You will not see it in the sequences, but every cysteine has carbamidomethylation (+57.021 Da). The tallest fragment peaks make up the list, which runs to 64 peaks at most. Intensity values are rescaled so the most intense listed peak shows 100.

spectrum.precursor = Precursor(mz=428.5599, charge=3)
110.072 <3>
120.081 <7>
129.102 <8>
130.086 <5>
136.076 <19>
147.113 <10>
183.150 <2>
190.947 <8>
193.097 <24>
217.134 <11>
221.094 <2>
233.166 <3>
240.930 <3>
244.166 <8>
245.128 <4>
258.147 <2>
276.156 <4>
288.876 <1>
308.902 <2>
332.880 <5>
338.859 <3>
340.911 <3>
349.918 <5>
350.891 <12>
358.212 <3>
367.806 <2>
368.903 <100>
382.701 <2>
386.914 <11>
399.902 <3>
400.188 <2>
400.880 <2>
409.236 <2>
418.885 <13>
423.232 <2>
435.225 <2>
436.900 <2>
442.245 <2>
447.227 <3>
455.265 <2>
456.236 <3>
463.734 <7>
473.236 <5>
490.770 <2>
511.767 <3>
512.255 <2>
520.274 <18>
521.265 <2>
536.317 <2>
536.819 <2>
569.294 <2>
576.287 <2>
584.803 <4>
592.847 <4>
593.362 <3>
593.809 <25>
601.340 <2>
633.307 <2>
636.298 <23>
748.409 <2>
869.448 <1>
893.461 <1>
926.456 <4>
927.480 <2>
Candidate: PFLGHRHYEK, almost certain, 99%
Molecular formula: C60H86N18O14; Error: +0.6 ppm; Protein: LIM and senescent cell antigen-like-containing domain protein 2 (LIMS2, Q7Z4I7); Protein positions: 230-239; Order not shown by the fragments: H5-R6
Fragment annotation:
ion	m/z
y1	147.113
y2	276.156
y4	576.287
y6	869.448
y6²⁺	435.225
y7	926.456
y7²⁺	463.734
y8²⁺	520.274
y9²⁺	593.809
b2	245.128
b3	358.212
b7²⁺	423.232
b9²⁺	569.294
y1-H2O	129.102
y1-NH3	130.086
y2-H2O	258.147
y8-NH3²⁺	511.767
y9-H2O²⁺	584.803
a2	217.134
imm(H)	110.072
imm(F)	120.081
imm(Y)	136.076

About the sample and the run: The sample under study is from Homo sapiens. The protease used was trypsin. The method of fragmentation was HCD.